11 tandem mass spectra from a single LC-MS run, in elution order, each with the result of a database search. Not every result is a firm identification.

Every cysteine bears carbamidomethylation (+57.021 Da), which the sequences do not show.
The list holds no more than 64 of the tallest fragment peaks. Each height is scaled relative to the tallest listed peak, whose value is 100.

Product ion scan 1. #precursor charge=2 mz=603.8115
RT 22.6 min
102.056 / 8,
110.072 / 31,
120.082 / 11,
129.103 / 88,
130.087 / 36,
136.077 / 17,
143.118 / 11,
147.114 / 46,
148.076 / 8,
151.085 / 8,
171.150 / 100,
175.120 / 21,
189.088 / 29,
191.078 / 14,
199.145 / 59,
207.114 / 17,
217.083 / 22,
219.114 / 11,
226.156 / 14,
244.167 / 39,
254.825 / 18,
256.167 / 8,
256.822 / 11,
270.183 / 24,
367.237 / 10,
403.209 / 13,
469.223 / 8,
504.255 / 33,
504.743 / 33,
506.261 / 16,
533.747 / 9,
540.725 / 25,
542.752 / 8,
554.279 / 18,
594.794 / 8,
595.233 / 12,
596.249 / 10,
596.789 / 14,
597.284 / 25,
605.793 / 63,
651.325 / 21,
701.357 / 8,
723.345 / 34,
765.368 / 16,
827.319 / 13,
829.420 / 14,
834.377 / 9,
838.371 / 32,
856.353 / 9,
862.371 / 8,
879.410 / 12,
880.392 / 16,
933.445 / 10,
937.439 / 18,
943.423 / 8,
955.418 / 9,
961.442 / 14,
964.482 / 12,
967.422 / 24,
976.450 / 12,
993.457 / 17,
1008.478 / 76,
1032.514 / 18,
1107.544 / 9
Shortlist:
  VVAVDHGSSSVK and a sodium ion in place of a proton (+21.982 Da), position not fixed by the fragments, probability 90%
Protein's organism: Candida albicans
Precursor neutral mass: 1205.608 Da
Labelled peaks: [(147.114, "y1"), (701.357, "y7"), (838.371, "y8"), (937.439, "y9"), (469.223, "y9(2+)"), (1008.478, "y10"), (504.743, "y10(2+)"), (1107.544, "y11"), (554.279, "y11(2+)"), (199.145, "b2"), (270.183, "b3"), (506.261, "b5"), (961.442, "b10"), (129.103, "y1-H2O"), (130.087, "y1-NH3"), (943.423, "b10-H2O"), (171.150, "a2"), (933.445, "a10"), (110.072, "immonium H")]

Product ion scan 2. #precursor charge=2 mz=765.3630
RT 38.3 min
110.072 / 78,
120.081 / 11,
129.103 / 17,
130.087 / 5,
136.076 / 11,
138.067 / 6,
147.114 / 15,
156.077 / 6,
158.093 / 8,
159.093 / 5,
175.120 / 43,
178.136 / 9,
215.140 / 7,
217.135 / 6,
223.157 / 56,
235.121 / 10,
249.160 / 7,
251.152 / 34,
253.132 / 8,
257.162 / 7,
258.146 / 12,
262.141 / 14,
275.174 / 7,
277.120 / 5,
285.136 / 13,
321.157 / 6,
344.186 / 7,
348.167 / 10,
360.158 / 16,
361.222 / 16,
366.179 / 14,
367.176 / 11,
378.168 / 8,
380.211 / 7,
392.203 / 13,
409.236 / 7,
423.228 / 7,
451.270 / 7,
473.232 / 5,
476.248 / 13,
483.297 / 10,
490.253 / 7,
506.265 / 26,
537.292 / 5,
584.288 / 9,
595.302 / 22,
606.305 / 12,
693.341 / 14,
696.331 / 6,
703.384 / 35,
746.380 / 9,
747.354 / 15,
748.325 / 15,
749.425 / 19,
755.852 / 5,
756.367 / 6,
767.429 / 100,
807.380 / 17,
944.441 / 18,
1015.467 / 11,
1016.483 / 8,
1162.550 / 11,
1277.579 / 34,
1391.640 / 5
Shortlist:
  HIDFAHNSPYGGGR at M+2, probability 99%
Bonds covered: 8 of 13
Protein's organism: Candida albicans
Precursor neutral mass: 1528.711 Da (M+2 peak)
Labelled peaks: [(175.120, "y1"), (606.305, "y6"), (693.341, "y7"), (807.380, "y8"), (944.441, "y9"), (1015.467, "y10"), (1162.550, "y11"), (1277.579, "y12"), (251.152, "b2"), (366.179, "b3"), (584.288, "b5"), (158.093, "y1-NH3"), (348.167, "b3-H2O"), (223.157, "a2"), (755.852, "p-NH3(2+)"), (110.072, "immonium H"), (120.081, "immonium F"), (136.076, "immonium Y")]

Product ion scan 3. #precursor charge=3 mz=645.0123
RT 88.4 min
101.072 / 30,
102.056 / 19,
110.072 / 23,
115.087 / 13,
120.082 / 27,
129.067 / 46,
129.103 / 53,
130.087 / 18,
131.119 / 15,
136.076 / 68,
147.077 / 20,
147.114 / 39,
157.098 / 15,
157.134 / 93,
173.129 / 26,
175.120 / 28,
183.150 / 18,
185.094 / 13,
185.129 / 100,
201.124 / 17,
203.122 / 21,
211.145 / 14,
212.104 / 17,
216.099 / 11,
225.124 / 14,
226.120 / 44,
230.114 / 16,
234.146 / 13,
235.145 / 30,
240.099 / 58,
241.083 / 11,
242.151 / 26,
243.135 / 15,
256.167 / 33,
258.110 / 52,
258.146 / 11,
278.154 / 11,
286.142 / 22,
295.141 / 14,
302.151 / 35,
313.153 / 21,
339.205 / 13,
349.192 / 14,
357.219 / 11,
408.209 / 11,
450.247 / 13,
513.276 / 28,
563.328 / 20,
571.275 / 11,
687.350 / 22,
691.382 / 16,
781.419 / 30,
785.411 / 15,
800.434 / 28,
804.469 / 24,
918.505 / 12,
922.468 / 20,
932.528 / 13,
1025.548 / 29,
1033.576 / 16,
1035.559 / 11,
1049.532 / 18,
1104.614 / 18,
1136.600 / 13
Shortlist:
  EQLPSQLTLHTLYSSSK at M+1, probability 99%
Bonds covered: 10 of 16
Protein's organism: Candida albicans
Precursor neutral mass: 1932.015 Da (M+1 peak)
Labelled peaks: [(147.114, "y1"), (234.146, "y2"), (408.209, "y4"), (571.275, "y5"), (286.142, "y5(2+)"), (785.411, "y7"), (922.468, "y8"), (1035.559, "y9"), (1136.600, "y10"), (781.419, "y14(2+)"), (258.110, "b2"), (129.103, "y1-H2O"), (130.087, "y1-NH3"), (240.099, "b2-H2O"), (241.083, "b2-NH3"), (102.056, "a1"), (230.114, "a2"), (295.141, "internal PSQ-H2O"), (313.153, "internal PSQ"), (339.205, "internal QLP"), (101.072, "immonium Q"), (110.072, "immonium H"), (136.076, "immonium Y")]

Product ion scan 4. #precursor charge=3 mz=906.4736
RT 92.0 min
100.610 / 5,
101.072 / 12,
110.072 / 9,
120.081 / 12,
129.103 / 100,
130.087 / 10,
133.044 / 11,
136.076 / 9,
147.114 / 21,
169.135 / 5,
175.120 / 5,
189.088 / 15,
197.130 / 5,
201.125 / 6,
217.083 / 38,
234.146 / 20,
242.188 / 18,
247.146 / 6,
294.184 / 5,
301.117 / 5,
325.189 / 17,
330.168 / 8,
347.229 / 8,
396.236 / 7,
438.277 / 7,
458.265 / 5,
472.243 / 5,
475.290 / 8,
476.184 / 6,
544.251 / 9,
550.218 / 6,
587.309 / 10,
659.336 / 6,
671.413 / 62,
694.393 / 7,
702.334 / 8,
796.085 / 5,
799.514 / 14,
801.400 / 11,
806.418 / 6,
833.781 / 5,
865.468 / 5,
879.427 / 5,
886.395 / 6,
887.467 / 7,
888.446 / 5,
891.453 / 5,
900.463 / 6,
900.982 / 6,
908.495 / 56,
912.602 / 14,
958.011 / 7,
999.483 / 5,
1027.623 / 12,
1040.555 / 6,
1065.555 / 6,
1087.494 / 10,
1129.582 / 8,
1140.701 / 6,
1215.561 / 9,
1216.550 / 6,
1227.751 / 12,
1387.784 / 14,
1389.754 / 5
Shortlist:
  SELKEDVNGDQLCSLDLKPVQLSK at M+2, probability 99%
Bonds covered: 20 of 23
Protein's organism: Candida albicans
Precursor neutral mass: 2716.399 Da (M+2 peak)
Labelled peaks: [(147.114, "y1"), (234.146, "y2"), (347.229, "y3"), (475.290, "y4"), (671.413, "y6"), (799.514, "y7"), (912.602, "y8"), (1027.623, "y9"), (1140.701, "y10"), (1227.751, "y11"), (1387.784, "y12"), (694.393, "y12(2+)"), (900.982, "y16(2+)"), (958.011, "y17(2+)"), (1129.582, "y20(2+)"), (796.085, "y21(3+)"), (833.781, "y22(3+)"), (217.083, "b2"), (330.168, "b3"), (458.265, "b4"), (587.309, "b5"), (702.334, "b6"), (801.400, "b7"), (1087.494, "b10"), (544.251, "b10(2+)"), (1215.561, "b11"), (129.103, "y1-H2O"), (130.087, "y1-NH3"), (189.088, "a2"), (169.135, "internal PV-CO"), (197.130, "internal PV"), (201.125, "internal SL"), (242.188, "internal LK"), (301.117, "internal GDQ"), (325.189, "internal PVQ"), (438.277, "internal PVQL"), (472.243, "internal KEDV"), (476.184, "internal CSLD"), (101.072, "immonium Q"), (133.044, "immonium C(cam)")]

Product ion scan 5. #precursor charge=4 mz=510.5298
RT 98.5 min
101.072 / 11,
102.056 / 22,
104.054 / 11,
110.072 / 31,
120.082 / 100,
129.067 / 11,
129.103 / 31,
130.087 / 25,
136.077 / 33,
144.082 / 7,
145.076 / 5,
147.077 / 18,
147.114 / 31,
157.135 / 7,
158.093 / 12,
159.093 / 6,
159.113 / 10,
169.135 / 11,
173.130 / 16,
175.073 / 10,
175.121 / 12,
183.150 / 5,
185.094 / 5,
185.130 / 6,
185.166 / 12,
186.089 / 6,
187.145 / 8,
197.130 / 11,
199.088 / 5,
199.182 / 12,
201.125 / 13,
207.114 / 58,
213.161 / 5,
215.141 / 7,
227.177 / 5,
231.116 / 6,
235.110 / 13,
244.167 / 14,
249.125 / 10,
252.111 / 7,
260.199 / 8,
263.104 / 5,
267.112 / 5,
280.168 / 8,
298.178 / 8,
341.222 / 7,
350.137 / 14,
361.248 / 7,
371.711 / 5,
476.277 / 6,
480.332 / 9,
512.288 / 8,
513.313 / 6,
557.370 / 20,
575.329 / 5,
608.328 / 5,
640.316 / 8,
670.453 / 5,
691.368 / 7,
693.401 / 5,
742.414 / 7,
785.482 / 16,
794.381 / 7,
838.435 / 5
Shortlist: none found
Precursor neutral mass: 2038.090 Da

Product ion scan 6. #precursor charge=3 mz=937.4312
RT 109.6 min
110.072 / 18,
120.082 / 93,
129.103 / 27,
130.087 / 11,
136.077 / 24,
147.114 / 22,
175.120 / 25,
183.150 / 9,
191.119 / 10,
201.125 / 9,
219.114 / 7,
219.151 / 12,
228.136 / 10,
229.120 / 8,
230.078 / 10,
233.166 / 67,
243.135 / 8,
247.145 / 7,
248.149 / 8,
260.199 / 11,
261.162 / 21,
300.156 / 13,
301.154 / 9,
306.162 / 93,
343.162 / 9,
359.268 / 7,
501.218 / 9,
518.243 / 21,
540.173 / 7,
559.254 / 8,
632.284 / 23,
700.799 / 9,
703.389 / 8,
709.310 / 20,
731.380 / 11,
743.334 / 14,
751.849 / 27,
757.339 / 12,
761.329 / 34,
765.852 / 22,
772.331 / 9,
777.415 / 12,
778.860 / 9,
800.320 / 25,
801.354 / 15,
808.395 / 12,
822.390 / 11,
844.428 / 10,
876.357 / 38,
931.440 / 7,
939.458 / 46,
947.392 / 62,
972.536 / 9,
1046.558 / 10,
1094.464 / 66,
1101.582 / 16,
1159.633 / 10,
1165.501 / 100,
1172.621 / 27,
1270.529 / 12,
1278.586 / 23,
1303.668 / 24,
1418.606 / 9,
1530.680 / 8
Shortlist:
  LFDGDDHPYKDNLIAFADENPDMR at M+2, probability 99%
Bonds covered: 13 of 23
Protein's organism: Candida albicans
Precursor neutral mass: 2809.272 Da (M+2 peak)
Labelled peaks: [(175.120, "y1"), (306.162, "y2"), (518.243, "y4"), (632.284, "y5"), (761.329, "y6"), (876.357, "y7"), (947.392, "y8"), (1094.464, "y9"), (1165.501, "y10"), (1278.586, "y11"), (261.162, "b2"), (800.320, "b7"), (709.310, "b12(2+)"), (1530.680, "b13"), (765.852, "b13(2+)"), (822.390, "b14(2+)"), (931.440, "b16(2+)"), (501.218, "y4-NH3"), (700.799, "b12-NH3(2+)"), (757.339, "b13-NH3(2+)"), (233.166, "a2"), (772.331, "a7"), (191.119, "internal AF-CO"), (219.114, "internal AF"), (228.136, "internal NL"), (230.078, "internal DN"), (343.162, "internal DNL"), (731.380, "internal PYKDNL"), (110.072, "immonium H"), (120.082, "immonium F"), (136.077, "immonium Y")]

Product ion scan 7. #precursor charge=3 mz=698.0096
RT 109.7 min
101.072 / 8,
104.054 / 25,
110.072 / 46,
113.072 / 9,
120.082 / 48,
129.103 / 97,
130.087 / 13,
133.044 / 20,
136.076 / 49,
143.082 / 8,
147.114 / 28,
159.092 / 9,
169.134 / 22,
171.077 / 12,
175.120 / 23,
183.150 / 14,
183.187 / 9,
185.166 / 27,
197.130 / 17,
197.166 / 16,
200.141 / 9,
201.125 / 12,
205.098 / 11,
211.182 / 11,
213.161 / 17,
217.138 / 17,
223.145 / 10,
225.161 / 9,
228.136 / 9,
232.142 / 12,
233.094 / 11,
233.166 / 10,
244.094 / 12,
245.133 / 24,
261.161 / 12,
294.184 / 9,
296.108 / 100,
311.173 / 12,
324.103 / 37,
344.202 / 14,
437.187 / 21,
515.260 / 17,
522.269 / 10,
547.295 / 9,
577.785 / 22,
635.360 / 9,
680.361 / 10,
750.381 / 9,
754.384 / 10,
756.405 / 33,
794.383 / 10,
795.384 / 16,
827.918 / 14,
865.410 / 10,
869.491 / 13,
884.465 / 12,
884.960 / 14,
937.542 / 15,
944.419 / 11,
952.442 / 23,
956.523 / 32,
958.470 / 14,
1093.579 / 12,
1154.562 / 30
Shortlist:
  CYLFVDEAHSIGALGPEGR at M+1, probability 99%
Bonds covered: 10 of 18
Protein's organism: Candida albicans
Precursor neutral mass: 2091.007 Da (M+1 peak)
Labelled peaks: [(175.120, "y1"), (232.142, "y2"), (515.260, "y5"), (756.405, "y8"), (869.491, "y9"), (956.523, "y10"), (1093.579, "y11"), (547.295, "y11(2+)"), (754.384, "y15(2+)"), (827.918, "y16(2+)"), (884.465, "y17(2+)"), (324.103, "b2"), (437.187, "b3"), (133.044, "a1"), (296.108, "a2"), (201.125, "internal SI"), (233.166, "internal LF-CO"), (261.161, "internal LF"), (110.072, "immonium H"), (120.082, "immonium F"), (136.076, "immonium Y"), (884.960, "y17(2+) M+1")]

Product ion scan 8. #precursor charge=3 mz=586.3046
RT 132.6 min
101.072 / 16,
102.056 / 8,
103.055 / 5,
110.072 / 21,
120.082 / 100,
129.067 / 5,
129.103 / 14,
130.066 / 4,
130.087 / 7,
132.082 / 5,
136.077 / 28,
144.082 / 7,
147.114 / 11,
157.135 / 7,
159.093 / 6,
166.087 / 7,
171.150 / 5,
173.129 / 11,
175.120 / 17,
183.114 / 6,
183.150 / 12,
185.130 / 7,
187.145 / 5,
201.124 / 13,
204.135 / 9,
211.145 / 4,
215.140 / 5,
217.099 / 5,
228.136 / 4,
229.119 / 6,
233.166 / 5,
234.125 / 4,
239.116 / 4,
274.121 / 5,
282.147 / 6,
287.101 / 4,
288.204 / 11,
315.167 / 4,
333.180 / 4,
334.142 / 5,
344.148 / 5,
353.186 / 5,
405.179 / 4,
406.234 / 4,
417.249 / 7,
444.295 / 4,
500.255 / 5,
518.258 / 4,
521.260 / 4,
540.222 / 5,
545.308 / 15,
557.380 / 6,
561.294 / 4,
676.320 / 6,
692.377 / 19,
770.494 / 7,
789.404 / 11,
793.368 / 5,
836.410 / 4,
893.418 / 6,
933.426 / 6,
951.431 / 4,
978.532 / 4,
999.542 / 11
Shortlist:
  DWTHPGVASLFQEIR at M+1, probability 99%
Bonds covered: 8 of 14
Protein's organism: Candida albicans
Precursor neutral mass: 1755.892 Da (M+1 peak)
Labelled peaks: [(175.120, "y1"), (288.204, "y2"), (417.249, "y3"), (545.308, "y4"), (692.377, "y5"), (540.222, "b4"), (793.368, "b7"), (951.431, "b9"), (933.426, "b9-H2O"), (274.121, "a2"), (228.136, "internal GVA"), (315.167, "internal GVAS"), (405.179, "internal FQE"), (101.072, "immonium Q"), (102.056, "immonium E"), (110.072, "immonium H"), (120.082, "immonium F"), (159.093, "immonium W")]

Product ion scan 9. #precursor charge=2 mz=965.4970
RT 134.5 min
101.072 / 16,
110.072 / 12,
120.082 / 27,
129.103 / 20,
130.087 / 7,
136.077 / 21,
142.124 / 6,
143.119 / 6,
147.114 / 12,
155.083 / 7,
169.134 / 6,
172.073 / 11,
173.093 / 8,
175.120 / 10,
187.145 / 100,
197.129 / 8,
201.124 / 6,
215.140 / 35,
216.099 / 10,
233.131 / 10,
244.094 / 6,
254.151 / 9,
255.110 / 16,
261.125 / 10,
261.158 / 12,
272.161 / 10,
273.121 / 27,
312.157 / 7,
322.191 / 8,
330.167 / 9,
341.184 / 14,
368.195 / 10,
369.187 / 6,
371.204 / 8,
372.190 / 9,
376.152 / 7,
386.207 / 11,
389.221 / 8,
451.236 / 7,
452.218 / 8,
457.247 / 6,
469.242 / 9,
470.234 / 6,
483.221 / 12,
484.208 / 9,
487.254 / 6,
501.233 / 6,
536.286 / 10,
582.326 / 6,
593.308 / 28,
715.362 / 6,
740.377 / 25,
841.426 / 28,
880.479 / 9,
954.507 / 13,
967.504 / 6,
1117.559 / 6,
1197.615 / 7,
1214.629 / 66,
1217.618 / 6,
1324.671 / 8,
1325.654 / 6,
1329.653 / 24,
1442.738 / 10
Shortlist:
  TIGNTLDPYLTFGFQNK at M+1, probability 99%
Bonds covered: 14 of 16
Protein's organism: Candida albicans
Precursor neutral mass: 1928.979 Da (M+1 peak)
Labelled peaks: [(147.114, "y1"), (261.158, "y2"), (389.221, "y3"), (536.286, "y4"), (593.308, "y5"), (740.377, "y6"), (841.426, "y7"), (954.507, "y8"), (1214.629, "y10"), (1329.653, "y11"), (1442.738, "y12"), (215.140, "b2"), (272.161, "b3"), (386.207, "b4"), (487.254, "b5"), (715.362, "b7"), (129.103, "y1-H2O"), (130.087, "y1-NH3"), (371.204, "y3-H2O"), (372.190, "y3-NH3"), (197.129, "b2-H2O"), (254.151, "b3-H2O"), (368.195, "b4-H2O"), (469.242, "b5-H2O"), (582.326, "b6-H2O"), (187.145, "a2"), (172.073, "internal GN"), (216.099, "internal NT"), (233.131, "internal PY-CO"), (255.110, "internal GNT-H2O"), (261.125, "internal PY"), (273.121, "internal GNT"), (312.157, "internal TLD-H2O"), (330.167, "internal TLD"), (376.152, "internal DPY"), (101.072, "immonium Q"), (120.082, "immonium F"), (136.077, "immonium Y")]

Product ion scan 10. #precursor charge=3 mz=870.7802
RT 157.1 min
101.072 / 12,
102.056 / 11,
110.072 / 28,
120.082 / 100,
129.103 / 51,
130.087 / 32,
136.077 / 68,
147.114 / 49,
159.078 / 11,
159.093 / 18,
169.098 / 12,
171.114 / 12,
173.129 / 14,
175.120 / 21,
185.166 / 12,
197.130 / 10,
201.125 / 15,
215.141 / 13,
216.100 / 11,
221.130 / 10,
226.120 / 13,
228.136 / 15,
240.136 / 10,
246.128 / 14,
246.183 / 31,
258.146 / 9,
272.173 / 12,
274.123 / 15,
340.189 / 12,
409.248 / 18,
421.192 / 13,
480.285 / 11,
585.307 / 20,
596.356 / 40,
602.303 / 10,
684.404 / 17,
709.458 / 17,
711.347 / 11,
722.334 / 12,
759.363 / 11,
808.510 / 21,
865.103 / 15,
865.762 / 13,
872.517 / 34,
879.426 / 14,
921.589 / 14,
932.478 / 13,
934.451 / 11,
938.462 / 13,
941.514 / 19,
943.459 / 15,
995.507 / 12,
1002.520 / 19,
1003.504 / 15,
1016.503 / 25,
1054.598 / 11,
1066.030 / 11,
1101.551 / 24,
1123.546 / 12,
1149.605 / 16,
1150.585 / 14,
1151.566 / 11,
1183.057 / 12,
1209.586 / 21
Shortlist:
  KELNHLEEEGQNLLSQFVAYVK with a sodium ion in place of a proton (+21.982 Da); the site is not settled, probability 40%
Precursor neutral mass: 2609.319 Da
Labelled peaks: [(147.114, "y1"), (246.183, "y2"), (409.248, "y3"), (480.285, "y4"), (941.514, "y8"), (1054.598, "y9"), (938.462, "y16(2+)"), (258.146, "b2"), (722.334, "b12(2+)"), (1016.503, "b17(2+)"), (1066.030, "b18(2+)"), (1101.551, "b19(2+)"), (129.103, "y1-H2O"), (130.087, "y1-NH3"), (240.136, "b2-H2O"), (934.451, "b16-NH3(2+)"), (865.103, "p-NH3(3+)"), (171.114, "internal VA"), (173.129, "internal LS-CO"), (201.125, "internal LS"), (216.100, "internal SQ"), (228.136, "internal LN"), (101.072, "immonium Q"), (102.056, "immonium E"), (110.072, "immonium H"), (120.082, "immonium F"), (136.077, "immonium Y")]

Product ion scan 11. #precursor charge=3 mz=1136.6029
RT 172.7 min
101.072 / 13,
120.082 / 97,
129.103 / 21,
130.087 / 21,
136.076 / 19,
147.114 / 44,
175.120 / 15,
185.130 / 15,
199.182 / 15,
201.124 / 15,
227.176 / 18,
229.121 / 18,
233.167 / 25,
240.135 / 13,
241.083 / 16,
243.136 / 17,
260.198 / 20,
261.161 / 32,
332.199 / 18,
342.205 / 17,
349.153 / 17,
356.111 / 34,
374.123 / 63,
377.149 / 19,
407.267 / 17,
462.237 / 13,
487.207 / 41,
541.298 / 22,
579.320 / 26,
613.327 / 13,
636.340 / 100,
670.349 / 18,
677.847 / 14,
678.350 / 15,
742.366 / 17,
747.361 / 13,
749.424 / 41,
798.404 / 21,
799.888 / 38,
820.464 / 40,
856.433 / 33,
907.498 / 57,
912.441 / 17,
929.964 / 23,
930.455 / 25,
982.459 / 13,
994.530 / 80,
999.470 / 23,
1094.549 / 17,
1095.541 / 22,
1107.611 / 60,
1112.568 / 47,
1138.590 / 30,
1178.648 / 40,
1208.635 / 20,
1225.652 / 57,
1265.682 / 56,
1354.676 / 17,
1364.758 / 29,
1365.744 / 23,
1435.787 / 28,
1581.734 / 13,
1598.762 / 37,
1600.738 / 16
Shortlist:
  LLDAQEQNSLIEEDIFIAVSALSSAIGGDFIK at M+1, probability 99%
Bonds covered: 24 of 31
Protein's organism: Candida albicans
Precursor neutral mass: 3406.787 Da (M+1 peak)
Labelled peaks: [(147.114, "y1"), (260.198, "y2"), (407.267, "y3"), (579.320, "y5"), (636.340, "y6"), (749.424, "y7"), (820.464, "y8"), (907.498, "y9"), (994.530, "y10"), (1107.611, "y11"), (1178.648, "y12"), (1265.682, "y13"), (1364.758, "y14"), (1435.787, "y15"), (227.176, "b2"), (342.205, "b3"), (541.298, "b5"), (670.349, "b6"), (798.404, "b7"), (912.441, "b8"), (999.470, "b9"), (1112.568, "b10"), (1225.652, "b11"), (1598.762, "b14"), (129.103, "y1-H2O"), (130.087, "y1-NH3"), (982.459, "b9-NH3"), (1094.549, "b10-H2O"), (1095.541, "b10-NH3"), (1208.635, "b11-NH3"), (1581.734, "b14-NH3"), (199.182, "a2"), (185.130, "internal IA"), (201.124, "internal SL"), (229.121, "internal LD"), (233.167, "internal IF-CO"), (243.136, "internal IE"), (261.161, "internal IF"), (332.199, "internal FIA"), (356.111, "internal EED-H2O"), (374.123, "internal EED"), (377.149, "internal GGDF"), (487.207, "internal IEED"), (101.072, "immonium Q"), (120.082, "immonium F")]

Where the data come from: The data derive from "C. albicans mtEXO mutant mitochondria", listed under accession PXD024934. The material is from Candida albicans. Peptides were generated by digestion with trypsin. Instrument: LTQ Orbitrap Elite; fragmentation: HCD.